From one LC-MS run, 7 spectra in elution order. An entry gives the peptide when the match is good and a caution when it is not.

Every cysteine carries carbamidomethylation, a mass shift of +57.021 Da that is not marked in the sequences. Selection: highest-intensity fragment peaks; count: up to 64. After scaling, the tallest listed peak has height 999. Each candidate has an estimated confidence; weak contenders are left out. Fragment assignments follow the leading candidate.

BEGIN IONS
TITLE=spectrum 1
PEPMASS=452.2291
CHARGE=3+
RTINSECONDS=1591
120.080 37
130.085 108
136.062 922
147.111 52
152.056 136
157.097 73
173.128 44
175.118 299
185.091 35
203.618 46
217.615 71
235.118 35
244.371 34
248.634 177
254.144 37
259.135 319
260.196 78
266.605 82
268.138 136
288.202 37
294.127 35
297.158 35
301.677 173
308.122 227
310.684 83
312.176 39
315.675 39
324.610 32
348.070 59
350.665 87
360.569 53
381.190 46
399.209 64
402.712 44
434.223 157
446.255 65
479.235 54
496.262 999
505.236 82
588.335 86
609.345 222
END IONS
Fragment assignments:
175.118,y1+
312.176,y2+
399.209,y3+
496.262,y4+
248.634,y4++
609.345,y5+
266.605,b4++
479.235,y4-NH3+
434.223,b4-H3PO4+
217.615,b4-H3PO4++
268.138,b5-H3PO4++
308.122,b5-H2O++
157.097,int(PS-CO)
185.091,int(PS)
ID: RAS[Phospho]HTLLPSHR 95%
Theoretical neutral mass: 1353.6667 Da
Order not fixed by the main ion series: R1-H4, T5-L6

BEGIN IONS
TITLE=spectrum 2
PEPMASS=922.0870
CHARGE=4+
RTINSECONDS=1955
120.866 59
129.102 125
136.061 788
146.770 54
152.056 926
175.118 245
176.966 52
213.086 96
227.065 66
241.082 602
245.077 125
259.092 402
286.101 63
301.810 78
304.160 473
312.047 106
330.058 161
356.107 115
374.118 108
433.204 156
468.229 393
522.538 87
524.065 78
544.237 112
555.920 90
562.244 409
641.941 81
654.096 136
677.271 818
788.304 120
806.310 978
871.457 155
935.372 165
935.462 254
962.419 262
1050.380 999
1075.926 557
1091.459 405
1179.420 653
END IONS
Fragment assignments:
175.118,y1+
304.160,y2+
433.204,y3+
562.244,y4+
677.271,y5+
806.310,y6+
935.372,y7+
1050.380,y8+
1179.420,y9+
935.462,b8+
468.229,b8++
544.237,y4-H2O+
788.304,y6-H2O+
1075.926,b19-H3PO4++
227.065,int(DE-H2O)
241.082,int(EE-H2O)
245.077,int(DE)
259.092,int(EE)
356.107,int(DEE-H2O)
374.118,int(DEE)
ID: M[Oxidation]HNLHGTKPPPS[Phospho]EGS[Phospho]DEEEEEEDEEDEEER 80%

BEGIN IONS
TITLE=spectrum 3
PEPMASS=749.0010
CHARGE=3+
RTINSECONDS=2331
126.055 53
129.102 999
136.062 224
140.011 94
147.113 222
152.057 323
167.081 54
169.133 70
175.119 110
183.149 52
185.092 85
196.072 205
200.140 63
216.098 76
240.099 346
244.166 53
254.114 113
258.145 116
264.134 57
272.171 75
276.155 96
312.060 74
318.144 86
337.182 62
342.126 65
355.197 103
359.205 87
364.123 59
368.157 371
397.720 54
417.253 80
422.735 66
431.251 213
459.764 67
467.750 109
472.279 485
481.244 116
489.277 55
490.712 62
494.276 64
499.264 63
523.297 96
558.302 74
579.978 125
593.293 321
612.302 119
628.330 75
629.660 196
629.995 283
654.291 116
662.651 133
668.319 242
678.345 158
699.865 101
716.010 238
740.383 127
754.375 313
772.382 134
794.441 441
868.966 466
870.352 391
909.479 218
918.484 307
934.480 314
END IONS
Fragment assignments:
175.119,y1+
481.244,y8++
129.102,b2++
ID: KKS[Phospho]QHGAGS[Phospho]SVGDASRPPYR 15%; or KKS[Phospho]QHGAGSS[Phospho]VGDASRPPYR 15%; or KKSQHGAGS[Phospho]S[Phospho]VGDASRPPYR 10%
Same sequence; the site is what is uncertain.

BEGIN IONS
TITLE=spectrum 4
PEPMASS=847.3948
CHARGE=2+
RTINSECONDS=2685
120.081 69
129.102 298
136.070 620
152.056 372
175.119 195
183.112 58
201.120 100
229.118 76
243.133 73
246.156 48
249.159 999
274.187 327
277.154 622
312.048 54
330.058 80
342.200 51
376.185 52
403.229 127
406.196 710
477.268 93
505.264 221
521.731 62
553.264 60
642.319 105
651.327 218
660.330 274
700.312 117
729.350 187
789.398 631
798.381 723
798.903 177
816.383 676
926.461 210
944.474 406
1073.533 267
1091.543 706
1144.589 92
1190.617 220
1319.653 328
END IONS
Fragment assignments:
175.119,y1+
274.187,y2+
403.229,y3+
660.330,y5+
521.731,y8++
277.154,b2+
406.196,b3+
505.264,b4+
642.319,y5-H2O+
729.350,y6-H3PO4+
816.383,y7-H3PO4+
944.474,y8-H3PO4+
1091.543,y9-H3PO4+
1190.617,y10-H3PO4+
1319.653,y11-H3PO4+
700.312,y11-H2O++
249.159,a2+
477.268,a4+
229.118,int(EV)
243.133,int(IE)
342.200,int(IEV)
376.185,int(EVF)
120.081,imm. F
ID: YIEVFKSS[Phospho]QEEVR 90%; or YIEVFKS[Phospho]SQEEVR 5%
Same sequence; the site is what is uncertain.
Theoretical neutral mass: 1692.7760 Da
Order not fixed by the main ion series: Y1-I2, K6-S8, Q9-E10

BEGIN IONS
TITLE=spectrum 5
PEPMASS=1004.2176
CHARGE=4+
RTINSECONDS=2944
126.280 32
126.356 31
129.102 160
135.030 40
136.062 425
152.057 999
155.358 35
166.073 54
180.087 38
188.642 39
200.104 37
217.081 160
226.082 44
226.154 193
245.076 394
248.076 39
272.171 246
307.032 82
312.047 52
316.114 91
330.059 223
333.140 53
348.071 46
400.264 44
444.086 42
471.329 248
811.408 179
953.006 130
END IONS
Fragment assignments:
272.171,y2+
400.264,y3+
245.076,b2+
316.114,b3+
811.408,y15-H3PO4++
953.006,y18-H3PO4++
217.081,a2+
ID: DEAQNEGPATESEAPLKEDGLLPKPLS[Phospho]SGGEEEEKPR 30%; or DEAQNEGPATESEAPLKEDGLLPKPLSS[Phospho]GGEEEEKPR 30%
Same sequence; the site is what is uncertain.

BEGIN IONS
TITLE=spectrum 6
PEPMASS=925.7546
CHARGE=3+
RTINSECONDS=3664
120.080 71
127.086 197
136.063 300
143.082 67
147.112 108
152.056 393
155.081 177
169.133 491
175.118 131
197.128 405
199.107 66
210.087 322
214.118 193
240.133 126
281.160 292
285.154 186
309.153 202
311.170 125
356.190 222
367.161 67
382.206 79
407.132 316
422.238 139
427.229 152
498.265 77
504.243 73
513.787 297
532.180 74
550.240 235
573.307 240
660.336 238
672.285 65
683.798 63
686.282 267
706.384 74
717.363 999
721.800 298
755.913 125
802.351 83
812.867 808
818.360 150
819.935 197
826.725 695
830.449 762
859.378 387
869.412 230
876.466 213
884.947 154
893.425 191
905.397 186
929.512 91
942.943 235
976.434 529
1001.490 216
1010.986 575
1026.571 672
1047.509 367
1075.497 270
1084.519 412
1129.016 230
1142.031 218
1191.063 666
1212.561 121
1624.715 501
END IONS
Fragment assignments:
147.112,y1+
706.384,y6+
143.082,b2+
214.118,b3+
285.154,b4+
356.190,b5+
427.229,b6+
498.265,b7+
1001.490,y9-H2O+
683.798,y12-H2O++
ID: AAAAAAAATMALAAPS[Phospho]S[Phospho]PTPESPTM[Oxidation]LTK 20%; or AAAAAAAATM[Oxidation]ALAAPSS[Phospho]PTPES[Phospho]PTMLTK 15%; or AAAAAAAATM[Oxidation]ALAAPSSPT[Phospho]PES[Phospho]PTMLTK 10%; or AAAAAAAATM[Oxidation]ALAAPSSPTPES[Phospho]PT[Phospho]MLTK 10%
Same sequence; the site is what is uncertain.

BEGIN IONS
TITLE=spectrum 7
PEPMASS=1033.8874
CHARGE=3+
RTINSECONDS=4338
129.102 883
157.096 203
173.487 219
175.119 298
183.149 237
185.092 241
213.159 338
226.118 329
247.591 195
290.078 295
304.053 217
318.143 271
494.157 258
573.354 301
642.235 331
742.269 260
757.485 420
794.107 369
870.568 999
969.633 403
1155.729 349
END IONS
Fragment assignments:
573.354,y5+
757.485,y7+
870.568,y8+
969.633,y9+
1155.729,y11+
213.159,b2+
129.102,y1-H2O+
ID: VLCELADLQDKEVGDGTTSVVIIAAELLK 60%

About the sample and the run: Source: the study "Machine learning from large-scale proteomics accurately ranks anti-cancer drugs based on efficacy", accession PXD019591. Organism of origin: Homo sapiens. Proteomic and phosphoproteomic profiling of a panel of AML, esophageal and hepatocellular carcinoma cell lines, each grown in three independent cultures, to train a machine learning model that ranks anti-cancer drugs by efficacy. Runs are basal profiles without drug treatment. Urea lysis, trypsin digestion, Oasis HLB desalting, TiO2 phosphopeptide enrichment; LC-MS/MS on Dionex UltiMate 3000 with Q Exactive Plus, 60 min gradient, data-dependent HCD acquisition. Sample conditions: material: cancer cell line. The protease here was trypsin. For these measurements the instrument was Q Exactive Plus.